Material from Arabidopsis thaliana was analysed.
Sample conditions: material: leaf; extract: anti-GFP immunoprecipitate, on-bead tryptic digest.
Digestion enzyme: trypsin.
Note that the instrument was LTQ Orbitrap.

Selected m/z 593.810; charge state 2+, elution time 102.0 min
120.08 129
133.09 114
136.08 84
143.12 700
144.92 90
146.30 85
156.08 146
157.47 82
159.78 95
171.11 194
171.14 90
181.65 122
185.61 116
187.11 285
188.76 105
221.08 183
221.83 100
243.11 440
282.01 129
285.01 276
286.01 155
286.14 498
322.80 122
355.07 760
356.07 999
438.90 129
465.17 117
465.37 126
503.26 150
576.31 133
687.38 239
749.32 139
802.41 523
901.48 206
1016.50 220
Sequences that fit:
- GLDVDALFISH (99%)
PTMs: none; Calculated monoisotopic mass: 1185.6030 Da; Intensity explained: 43%; Neutral mass: 1185.605 Da
Peak annotations: 120.08 [F immonium] | 143.12 [a2] | 156.08 [y1] | 171.11 [b2] | 243.11 [y2] | 286.14 [b3] | 503.26 [y4] | 687.38 [y6] | 802.41 [y7] | 901.48 [y8] | 1016.50 [y9]